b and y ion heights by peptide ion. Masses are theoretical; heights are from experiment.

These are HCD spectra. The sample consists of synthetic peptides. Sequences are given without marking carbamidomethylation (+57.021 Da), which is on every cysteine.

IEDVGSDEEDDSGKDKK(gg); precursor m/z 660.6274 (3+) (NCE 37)
243.134 65 b2
358.161 84 b3
388.717 5 y6(2+)
389.251 100 y2
446.230 6 y7(2+)
503.744 8 y8(2+)
504.278 42 y3
568.265 9 y9(2+)
632.373 16 y4
632.786 16 y10(2+)
689.394 24 y5
690.300 14 y11(2+)
733.816 25 y12(2+)
762.326 59 y13(2+)
776.426 58 y6
811.861 18 y14(2+)
860.363 12 b16(2+)
869.374 12 y15(2+)
891.453 37 y7
1006.480 59 y8
1135.523 35 y9
1264.565 18 y10
1379.592 12 y11
1466.624 10 y12
1523.646 13 y13

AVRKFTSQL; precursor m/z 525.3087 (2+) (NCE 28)
132.102 14 y1
171.113 19 b2
260.160 28 y2
327.214 22 b3
347.193 17 y3
352.216 6 b6(2+)
395.732 16 b7(2+)
440.256 6 y7(2+)
448.240 6 y4
455.309 20 b4
459.761 100 b8(2+)
489.790 8 y8(2+)
595.309 3 y5
602.377 38 b5
703.425 52 b6
723.404 9 y6
790.457 48 b7
879.505 11 y7
918.516 16 b8

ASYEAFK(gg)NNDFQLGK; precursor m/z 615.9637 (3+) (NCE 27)
147.113 46 y1
159.076 46 b2
204.134 100 y2
317.218 68 y3
445.277 28 y4
451.182 30 b4
589.302 47 y9(2+)
592.345 49 y5
662.836 47 y10(2+)
698.354 80 y11(2+)
707.372 66 y6
762.876 45 y12(2+)
821.415 40 y7
844.407 68 y13(2+)
887.923 23 y14(2+)
935.458 64 y8
1177.596 15 y9

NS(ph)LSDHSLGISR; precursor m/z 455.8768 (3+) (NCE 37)
175.119 33 y1
262.151 21 y2
282.049 3 b2
375.235 11 y3
385.219 30 y7(2+)
432.257 100 y4
442.733 7 y8(2+)
486.249 28 y9(2+)
542.791 2 y10(2+)
545.341 56 y5
632.373 93 y6
769.432 17 y7
884.458 5 y8
971.490 5 y9

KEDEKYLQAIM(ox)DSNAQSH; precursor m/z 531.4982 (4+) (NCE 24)
156.077 50 y1
243.109 40 y2
371.167 30 y3
442.204 70 y4
455.895 30 b11(3+)
494.238 30 b12(3+)
517.761 10 b8(2+)
523.248 60 b13(3+)
553.280 60 b9(2+)
556.247 100 y5
584.942 10 b15(3+)
609.822 80 b10(2+)
683.340 30 b11(2+)
740.853 70 b12(2+)
758.306 10 y7
784.369 10 b13(2+)

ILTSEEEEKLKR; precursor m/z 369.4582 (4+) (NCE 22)
175.119 6 y1
227.175 19 b2
272.700 3 y4(2+)
303.214 3 y2
311.178 2 y7(3+)
328.223 11 b3
337.221 11 y5(2+)
383.203 6 y9(3+)
401.743 23 y6(2+)
415.255 3 b4
416.298 5 y3
416.886 74 y10(3+)
454.581 34 y11(3+)
466.264 43 y7(2+)
530.785 36 y8(2+)
544.298 3 b5
544.393 3 y4
574.301 100 y9(2+)
624.825 44 y10(2+)
673.436 2 y5

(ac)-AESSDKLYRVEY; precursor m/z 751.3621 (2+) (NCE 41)
182.081 14 y1
243.098 66 b2
311.124 3 y2
330.130 12 b3
410.192 2 y3
485.771 5 y7(2+)
546.770 11 b9(2+)
566.293 55 y4
586.801 3 y9(2+)
630.317 3 y10(2+)
729.357 93 y5
773.368 7 b7
842.441 100 y6
970.536 80 y7
1085.563 28 y8
1172.595 29 y9
1259.627 30 y10
1388.669 3 y11

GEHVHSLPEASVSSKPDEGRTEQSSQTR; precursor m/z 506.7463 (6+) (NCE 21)
276.167 2 y2
380.690 5 b7(2+)
382.184 2 b11(3+)
404.225 9 y3
429.217 5 b8(2+)
491.257 6 y4
493.738 20 b9(2+)
529.257 25 b10(2+)
540.264 2 y14(3+)
569.275 6 y15(3+)
572.773 22 b11(2+)
575.284 2 y10(2+)
578.289 2 y5
586.620 1 b17(3+)
598.286 100 y16(3+)
631.308 30 y17(3+)
639.805 2 y11(2+)
647.290 2 b6
660.319 12 y18(3+)
683.998 1 y19(3+)
745.845 14 y13(2+)
760.374 9 b7

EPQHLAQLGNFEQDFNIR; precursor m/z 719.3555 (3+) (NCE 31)
175.119 27 y1
227.103 4 b2
288.203 14 y2
402.246 21 y3
402.704 7 b7(2+)
459.246 3 b8(2+)
487.756 3 b9(2+)
492.220 5 b4
534.759 3 y8(2+)
544.778 4 b10(2+)
549.314 53 y4
605.304 11 b5
618.312 4 b11(2+)
664.341 65 y5
676.341 14 b6
682.833 3 b12(2+)
776.381 6 y13(2+)
792.400 100 y6
804.400 22 b7
901.453 3 y15(2+)
917.484 11 b8
921.442 83 y7
965.482 4 y16(2+)
974.505 10 b9
1068.511 31 y8
1088.548 11 b10
1182.554 15 y9
1239.575 24 y10
1352.659 4 y11

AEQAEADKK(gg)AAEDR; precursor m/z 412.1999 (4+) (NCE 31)
175.119 33 y1
201.087 70 b2
245.616 4 y4(2+)
290.146 41 y2
329.146 16 b3
400.183 6 b4
402.204 8 y6(2+)
419.188 45 y3
439.885 4 y11(3+)
466.251 34 y7(2+)
490.226 76 y4
491.227 15 b13(3+)
523.765 35 y8(2+)
529.225 3 b5
543.265 4 b9(2+)
559.283 62 y9(2+)
561.263 100 y5
623.805 35 y10(2+)
659.323 35 y11(2+)
803.401 24 y6